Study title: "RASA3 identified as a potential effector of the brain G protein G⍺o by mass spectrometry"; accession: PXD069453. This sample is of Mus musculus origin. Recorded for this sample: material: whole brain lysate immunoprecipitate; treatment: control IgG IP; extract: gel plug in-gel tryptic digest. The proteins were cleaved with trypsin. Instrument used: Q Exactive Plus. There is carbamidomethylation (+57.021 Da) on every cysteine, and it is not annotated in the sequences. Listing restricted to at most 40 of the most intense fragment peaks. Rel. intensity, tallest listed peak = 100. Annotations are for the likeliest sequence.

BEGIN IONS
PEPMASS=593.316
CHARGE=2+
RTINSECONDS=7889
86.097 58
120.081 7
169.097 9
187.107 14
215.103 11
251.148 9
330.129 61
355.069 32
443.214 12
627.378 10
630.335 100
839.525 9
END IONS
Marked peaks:
630.335: y5
215.103: b2
330.129: b3
443.214: b4
187.107: a2
86.097: immonium L/I
120.081: immonium F
Likeliest peptide: DVDLIPPFNR
Confidence: 90%
Molecular formula: C54H84N14O16
Monoisotopic mass: 1184.6190 Da
Matched intensity: 80%
Backbone bonds with an ion: 4 of 9
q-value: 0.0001
Order not shown by the fragments: D1-V2, P6-R10